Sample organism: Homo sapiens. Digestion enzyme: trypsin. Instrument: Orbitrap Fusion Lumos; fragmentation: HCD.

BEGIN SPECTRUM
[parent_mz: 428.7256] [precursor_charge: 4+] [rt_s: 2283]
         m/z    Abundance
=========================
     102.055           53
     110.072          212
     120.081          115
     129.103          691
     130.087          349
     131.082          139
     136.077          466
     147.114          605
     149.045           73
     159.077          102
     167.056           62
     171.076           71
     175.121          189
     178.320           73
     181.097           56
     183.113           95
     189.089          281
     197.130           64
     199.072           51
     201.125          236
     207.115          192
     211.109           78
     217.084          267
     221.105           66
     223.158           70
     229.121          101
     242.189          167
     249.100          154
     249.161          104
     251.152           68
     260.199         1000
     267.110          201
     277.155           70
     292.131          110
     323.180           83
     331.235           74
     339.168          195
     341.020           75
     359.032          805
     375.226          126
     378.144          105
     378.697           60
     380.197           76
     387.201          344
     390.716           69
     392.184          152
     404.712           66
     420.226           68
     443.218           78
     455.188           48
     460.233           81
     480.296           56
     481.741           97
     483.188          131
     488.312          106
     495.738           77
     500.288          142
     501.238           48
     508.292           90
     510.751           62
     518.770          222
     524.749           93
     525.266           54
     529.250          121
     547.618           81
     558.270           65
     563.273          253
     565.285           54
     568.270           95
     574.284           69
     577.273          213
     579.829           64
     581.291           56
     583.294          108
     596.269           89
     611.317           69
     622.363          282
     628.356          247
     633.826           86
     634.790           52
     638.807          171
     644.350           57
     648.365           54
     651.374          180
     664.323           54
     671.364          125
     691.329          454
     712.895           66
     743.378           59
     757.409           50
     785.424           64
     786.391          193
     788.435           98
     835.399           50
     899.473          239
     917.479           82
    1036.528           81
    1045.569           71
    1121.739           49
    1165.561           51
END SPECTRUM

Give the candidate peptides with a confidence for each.
ASEEHLKQ[Deamidated]HYIDLK
Confidence: high

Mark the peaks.
y1 at 147.114, y2 at 260.199, y3 at 375.226, y4 at 488.312, y5 at 651.374, y6 at 788.435, y7 at 917.479, y8 at 1045.569, y9(2+) at 579.829, y10(2+) at 648.365, y11(2+) at 712.895, y13(3+) at 547.618, b2 at 159.077, y1-H2O at 129.103, y1-NH3 at 130.087, y2-H2O at 242.189, y7-H2O at 899.473, a2 at 131.082, int EHL at 380.197, int YID at 392.184, int SEEH at 483.188, int EHLK at 508.292, int KQ[Deamidated]HY at 558.270, immonium E at 102.055, immonium H at 110.072, immonium Y at 136.077

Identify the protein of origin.
Putative nucleoside diphosphate kinase (NME2P1, O60361), residues 28 to 41; number of other genes with the same peptide: 1.

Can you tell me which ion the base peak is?
The peak at m/z 260.199 is the ion y2, which here means the last 2 residues (LK), charge 1+.

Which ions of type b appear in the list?
b2.

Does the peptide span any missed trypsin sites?
1 missed: after K7.